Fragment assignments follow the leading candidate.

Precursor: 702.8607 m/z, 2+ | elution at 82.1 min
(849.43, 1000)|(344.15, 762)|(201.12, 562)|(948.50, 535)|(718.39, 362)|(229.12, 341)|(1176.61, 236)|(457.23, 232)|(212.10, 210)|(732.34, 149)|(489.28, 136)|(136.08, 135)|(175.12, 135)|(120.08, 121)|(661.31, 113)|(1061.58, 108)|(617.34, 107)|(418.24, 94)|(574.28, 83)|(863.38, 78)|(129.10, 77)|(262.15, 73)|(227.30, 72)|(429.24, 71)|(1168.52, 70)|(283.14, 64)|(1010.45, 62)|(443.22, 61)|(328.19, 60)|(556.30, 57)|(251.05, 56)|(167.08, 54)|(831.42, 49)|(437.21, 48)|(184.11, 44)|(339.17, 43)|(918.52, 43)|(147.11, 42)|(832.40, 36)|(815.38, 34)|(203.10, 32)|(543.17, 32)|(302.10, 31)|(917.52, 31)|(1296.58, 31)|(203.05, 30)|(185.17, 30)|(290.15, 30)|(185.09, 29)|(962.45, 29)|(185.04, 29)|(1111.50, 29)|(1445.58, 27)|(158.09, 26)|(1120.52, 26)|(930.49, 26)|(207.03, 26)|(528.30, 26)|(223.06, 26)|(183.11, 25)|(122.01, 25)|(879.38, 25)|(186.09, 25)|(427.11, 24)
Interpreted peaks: {"158.09": "y1-NH3", "175.12": "y1", "201.12": "a2", "229.12": "b2", "262.15": "y2", "328.19": "internal DLV", "344.15": "b3", "418.24": "y4", "429.24": "a4", "457.23": "b4", "489.28": "y5", "528.30": "a5", "556.30": "b5", "617.34": "y6", "718.39": "y7", "831.42": "y8-H2O", "832.40": "y8-NH3", "849.43": "y8", "930.49": "y9-H2O", "948.50": "y9", "1061.58": "y10", "1176.61": "y11"}
Possible peptides: {"DIDLVMTQAGVSR": 0.99}
Modified residues: none
Elemental formula: C58H101N17O21S
Calculated mass: 1403.7079 Da
Mass error: -0.7 ppm
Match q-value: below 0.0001
Order taken from the database: D1-I2, G10-V11

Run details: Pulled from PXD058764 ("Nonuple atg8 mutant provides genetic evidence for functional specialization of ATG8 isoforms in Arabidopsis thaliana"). Origin (species): Arabidopsis thaliana. Experimental condition: strain: Col-0; material: seedlings, 7-day-old; extract: streptavidin pull-down of biotinylated proteins, on-bead trypsin digest. Enzymatic digestion was performed using trypsin. Peptides were fragmented with HCD and the spectra were recorded on Orbitrap Exploris 480.